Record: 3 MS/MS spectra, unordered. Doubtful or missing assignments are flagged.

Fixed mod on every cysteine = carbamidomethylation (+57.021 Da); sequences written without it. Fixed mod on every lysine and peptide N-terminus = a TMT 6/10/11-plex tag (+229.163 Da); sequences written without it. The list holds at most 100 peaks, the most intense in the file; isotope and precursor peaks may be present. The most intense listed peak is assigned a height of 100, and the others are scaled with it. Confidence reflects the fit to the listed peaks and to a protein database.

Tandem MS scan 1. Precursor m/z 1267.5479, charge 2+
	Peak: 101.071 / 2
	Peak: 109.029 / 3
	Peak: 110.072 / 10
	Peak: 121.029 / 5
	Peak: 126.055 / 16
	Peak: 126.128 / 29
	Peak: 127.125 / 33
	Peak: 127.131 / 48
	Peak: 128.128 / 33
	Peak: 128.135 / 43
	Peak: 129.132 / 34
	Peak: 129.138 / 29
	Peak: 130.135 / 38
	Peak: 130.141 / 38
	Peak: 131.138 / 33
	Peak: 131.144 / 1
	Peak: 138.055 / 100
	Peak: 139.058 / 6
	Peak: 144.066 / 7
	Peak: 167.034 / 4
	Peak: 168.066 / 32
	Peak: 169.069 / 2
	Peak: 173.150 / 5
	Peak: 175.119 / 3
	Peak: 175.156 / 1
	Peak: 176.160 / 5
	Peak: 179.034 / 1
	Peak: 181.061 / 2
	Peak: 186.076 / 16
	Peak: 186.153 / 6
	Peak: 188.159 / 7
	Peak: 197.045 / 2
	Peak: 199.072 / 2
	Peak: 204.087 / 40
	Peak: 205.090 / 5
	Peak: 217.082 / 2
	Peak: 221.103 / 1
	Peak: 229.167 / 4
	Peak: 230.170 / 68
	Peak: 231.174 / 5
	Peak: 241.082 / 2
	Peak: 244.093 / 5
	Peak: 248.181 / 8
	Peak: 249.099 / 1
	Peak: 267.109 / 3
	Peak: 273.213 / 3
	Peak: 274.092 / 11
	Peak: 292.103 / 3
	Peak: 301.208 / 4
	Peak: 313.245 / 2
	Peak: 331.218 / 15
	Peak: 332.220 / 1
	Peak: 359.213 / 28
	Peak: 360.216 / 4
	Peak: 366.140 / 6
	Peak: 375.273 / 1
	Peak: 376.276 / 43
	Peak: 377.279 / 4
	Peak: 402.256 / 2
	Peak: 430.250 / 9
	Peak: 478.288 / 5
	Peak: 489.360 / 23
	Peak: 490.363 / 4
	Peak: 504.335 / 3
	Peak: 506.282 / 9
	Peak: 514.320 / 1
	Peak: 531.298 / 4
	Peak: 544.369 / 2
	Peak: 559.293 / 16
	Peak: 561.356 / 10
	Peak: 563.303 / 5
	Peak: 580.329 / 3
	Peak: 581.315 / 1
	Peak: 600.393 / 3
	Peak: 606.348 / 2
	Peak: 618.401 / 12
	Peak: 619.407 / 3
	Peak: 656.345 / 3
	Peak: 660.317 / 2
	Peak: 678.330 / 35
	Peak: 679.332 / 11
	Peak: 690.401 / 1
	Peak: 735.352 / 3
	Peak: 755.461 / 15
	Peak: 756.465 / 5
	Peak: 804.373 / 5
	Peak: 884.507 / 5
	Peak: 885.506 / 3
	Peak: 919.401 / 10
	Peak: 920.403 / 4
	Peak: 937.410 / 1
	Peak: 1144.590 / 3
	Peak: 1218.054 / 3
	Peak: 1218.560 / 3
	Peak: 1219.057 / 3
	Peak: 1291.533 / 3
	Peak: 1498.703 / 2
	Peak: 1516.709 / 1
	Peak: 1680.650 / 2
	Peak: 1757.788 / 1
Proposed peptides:
  EFGDGS[Phospho]DENEMEEHELK picked at isotope +1 (very high, 99%)
Annotated peaks:
m/z 110.072: imm H
m/z 126.128: reporter
m/z 127.125: reporter
m/z 127.131: reporter
m/z 128.128: reporter
m/z 128.135: reporter
m/z 129.132: reporter
m/z 129.138: reporter
m/z 130.135: reporter
m/z 130.141: reporter
m/z 131.138: reporter
m/z 131.144: reporter
m/z 230.170: intact tag
m/z 231.174: intact tag+i
m/z 331.218: a1
m/z 332.220: a1+i
m/z 359.213: b1
m/z 360.216: b1+i
m/z 376.276: y1
m/z 377.279: y1+i
m/z 478.288: a2
m/z 489.360: y2
m/z 490.363: y2+i
m/z 506.282: b2
m/z 563.303: b3
m/z 600.393: y3-H2O
m/z 618.401: y3
m/z 619.407: y3+i
m/z 660.317: b4-H2O
m/z 678.330: b4
m/z 679.332: b4+i
m/z 735.352: b5
m/z 755.461: y4
m/z 756.465: y4+i
m/z 804.373: b6-H3PO4
m/z 884.507: y5
m/z 885.506: y5+i
m/z 919.401: b7-H3PO4
m/z 920.403: b7-H3PO4+i
m/z 1144.590: y7
m/z 1218.054: precursor-H3PO4^2
m/z 1218.560: precursor-H3PO4^2+i
m/z 1219.057: precursor-H3PO4^2+2i
m/z 1291.533: b10-H3PO4
m/z 1498.703: y10-H2O
m/z 1516.709: y10
m/z 1680.650: b13-H3PO4
m/z 1757.788: y13-H3PO4

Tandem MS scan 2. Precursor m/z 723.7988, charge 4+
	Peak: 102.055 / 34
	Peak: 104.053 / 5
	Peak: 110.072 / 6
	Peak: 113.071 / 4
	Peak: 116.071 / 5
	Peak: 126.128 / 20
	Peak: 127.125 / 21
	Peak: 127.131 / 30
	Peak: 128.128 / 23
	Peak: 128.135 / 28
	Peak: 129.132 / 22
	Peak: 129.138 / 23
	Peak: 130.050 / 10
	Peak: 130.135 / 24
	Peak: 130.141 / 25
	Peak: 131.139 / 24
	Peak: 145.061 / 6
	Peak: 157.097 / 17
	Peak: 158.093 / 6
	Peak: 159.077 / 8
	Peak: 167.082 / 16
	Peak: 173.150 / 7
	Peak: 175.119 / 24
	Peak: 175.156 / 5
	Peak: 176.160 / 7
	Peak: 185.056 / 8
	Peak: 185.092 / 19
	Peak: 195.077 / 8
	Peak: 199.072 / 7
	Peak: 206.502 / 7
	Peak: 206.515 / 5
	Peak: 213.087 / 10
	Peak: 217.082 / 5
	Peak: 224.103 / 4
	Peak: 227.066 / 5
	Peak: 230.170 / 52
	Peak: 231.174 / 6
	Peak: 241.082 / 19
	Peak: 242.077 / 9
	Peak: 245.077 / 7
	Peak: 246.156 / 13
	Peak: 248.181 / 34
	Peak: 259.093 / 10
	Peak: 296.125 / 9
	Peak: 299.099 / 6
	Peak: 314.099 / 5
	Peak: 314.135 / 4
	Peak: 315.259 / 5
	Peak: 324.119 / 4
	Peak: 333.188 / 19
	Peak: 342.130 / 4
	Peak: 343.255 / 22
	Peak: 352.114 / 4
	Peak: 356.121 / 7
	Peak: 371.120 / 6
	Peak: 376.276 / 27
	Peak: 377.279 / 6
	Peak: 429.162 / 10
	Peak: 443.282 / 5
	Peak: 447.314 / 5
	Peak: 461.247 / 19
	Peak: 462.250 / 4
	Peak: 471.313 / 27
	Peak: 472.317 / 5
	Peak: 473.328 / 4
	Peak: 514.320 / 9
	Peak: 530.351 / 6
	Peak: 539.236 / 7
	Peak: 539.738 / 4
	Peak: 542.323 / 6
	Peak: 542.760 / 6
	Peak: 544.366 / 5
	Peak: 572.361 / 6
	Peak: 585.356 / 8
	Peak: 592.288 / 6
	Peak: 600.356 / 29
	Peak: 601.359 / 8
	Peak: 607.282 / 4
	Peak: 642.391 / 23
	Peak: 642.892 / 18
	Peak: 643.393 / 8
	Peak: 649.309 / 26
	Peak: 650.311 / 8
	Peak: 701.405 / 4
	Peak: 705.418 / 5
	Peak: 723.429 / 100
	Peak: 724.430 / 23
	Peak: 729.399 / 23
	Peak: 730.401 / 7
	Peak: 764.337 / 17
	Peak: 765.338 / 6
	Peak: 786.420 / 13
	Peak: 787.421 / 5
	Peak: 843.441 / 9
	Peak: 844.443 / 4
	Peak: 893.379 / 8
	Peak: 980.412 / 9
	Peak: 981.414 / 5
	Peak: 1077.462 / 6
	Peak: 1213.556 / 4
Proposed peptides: no reliable match

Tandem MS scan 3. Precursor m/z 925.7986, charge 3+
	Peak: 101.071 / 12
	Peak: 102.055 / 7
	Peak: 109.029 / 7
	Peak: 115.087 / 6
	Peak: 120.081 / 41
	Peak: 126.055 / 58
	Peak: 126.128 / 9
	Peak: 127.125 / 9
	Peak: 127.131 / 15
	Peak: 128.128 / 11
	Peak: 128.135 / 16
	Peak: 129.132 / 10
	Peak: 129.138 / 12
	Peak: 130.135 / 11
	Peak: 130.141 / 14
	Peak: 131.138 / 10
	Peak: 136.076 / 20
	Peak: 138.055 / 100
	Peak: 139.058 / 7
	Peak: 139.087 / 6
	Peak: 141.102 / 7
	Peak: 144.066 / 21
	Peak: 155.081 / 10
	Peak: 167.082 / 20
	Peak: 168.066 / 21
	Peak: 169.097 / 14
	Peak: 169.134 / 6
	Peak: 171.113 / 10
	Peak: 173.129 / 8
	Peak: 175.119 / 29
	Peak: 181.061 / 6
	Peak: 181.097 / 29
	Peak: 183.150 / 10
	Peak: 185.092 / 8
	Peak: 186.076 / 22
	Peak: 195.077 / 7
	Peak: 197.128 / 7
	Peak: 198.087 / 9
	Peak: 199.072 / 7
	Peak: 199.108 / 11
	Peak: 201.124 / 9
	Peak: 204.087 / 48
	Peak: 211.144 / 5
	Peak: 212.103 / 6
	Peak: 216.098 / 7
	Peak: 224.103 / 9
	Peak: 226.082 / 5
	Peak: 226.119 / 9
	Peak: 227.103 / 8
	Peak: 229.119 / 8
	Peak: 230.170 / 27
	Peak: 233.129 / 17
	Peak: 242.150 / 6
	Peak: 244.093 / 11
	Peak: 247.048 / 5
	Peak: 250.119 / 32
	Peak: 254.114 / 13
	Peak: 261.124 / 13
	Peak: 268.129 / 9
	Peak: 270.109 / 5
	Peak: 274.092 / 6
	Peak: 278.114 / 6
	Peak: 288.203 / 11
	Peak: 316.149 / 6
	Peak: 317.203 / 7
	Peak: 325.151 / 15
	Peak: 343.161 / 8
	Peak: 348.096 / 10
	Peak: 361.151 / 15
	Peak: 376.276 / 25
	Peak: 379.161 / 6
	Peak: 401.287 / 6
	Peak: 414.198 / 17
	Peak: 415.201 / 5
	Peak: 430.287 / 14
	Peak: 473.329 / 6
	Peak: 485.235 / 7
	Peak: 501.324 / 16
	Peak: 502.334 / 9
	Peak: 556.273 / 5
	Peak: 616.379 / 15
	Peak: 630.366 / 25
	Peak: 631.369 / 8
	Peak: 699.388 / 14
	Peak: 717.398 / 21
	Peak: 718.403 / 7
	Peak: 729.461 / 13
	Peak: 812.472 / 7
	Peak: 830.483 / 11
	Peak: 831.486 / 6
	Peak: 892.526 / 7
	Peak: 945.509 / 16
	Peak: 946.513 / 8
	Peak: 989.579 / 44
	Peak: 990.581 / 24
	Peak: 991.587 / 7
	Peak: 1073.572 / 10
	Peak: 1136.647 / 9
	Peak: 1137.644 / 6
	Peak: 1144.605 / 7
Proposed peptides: unknown

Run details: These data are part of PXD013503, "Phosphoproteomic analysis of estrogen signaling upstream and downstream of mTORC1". Sample organism: Homo sapiens. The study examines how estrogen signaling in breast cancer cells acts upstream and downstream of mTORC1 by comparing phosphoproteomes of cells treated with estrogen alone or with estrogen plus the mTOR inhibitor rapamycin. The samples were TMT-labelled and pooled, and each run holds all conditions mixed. Instrument for these spectra: Q Exactive.